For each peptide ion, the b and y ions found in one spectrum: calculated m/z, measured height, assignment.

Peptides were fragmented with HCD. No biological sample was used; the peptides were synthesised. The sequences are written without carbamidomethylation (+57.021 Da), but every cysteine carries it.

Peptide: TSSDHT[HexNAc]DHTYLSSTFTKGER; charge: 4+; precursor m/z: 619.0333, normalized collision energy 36
1389.701 5 y12 | 1288.653 19 y11 | 1125.590 43 y10 | 1041.990 12 y16^2 | 1012.506 100 y9 | 925.474 46 y8 | 838.442 29 y7 | 821.397 5 y14^2 | 737.394 39 y6 | 694.996 4 y16^3 |
590.326 44 y5 | 563.299 22 y10^2 | 528.205 11 b5 | 506.757 25 y9^2 | 489.278 26 y4 | 474.183 3 b7^2 | 463.241 9 y8^2 | 419.725 4 y7^2 | 391.146 4 b4 | 369.201 5 y6^2 |
361.183 32 y3 | 189.087 20 b2 | 175.119 26 y1

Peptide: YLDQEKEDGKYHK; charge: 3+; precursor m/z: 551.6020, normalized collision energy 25
1021.447 7 b8 | 876.421 1 y7 | 753.847 11 b12^2 | 747.378 1 y6 | 745.368 27 y12^2 | 688.826 100 y11^2 | 649.283 1 b5 | 632.352 2 y5 | 631.312 7 y10^2 | 567.283 4 y9^2 |
502.762 3 y8^2 | 447.235 2 y3 | 392.182 3 b3 | 374.193 3 y6^2 | 316.679 12 y5^2 | 284.172 1 y2 | 277.155 15 b2 | 147.113 4 y1

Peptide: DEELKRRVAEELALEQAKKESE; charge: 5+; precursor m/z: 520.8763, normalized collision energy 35
948.463 5 y8 | 891.473 1 b15^2 | 826.952 5 b14^2 | 819.421 6 y7 | 771.400 6 b6 | 770.410 18 b13^2 | 734.891 22 b12^2 | 691.362 16 y6 | 687.859 2 y12^2 | 678.349 100 b11^2 |
623.338 11 y11^2 | 620.325 18 y5 | 613.828 22 b10^2 | 566.796 78 y10^2 | 549.307 3 b9^2 | 531.277 58 y9^2 | 492.230 11 y4 | 490.263 2 b12^3 | 474.735 27 y8^2 | 464.254 1 b7^2 |
452.569 16 b11^3 | 410.214 11 y7^2 | 409.554 3 b10^3 | 378.200 3 y10^3 | 374.119 2 b3 | 354.521 2 y9^3 | 346.185 3 y6^2 | 245.077 12 b2 | 235.092 13 y2 | 148.060 21 y1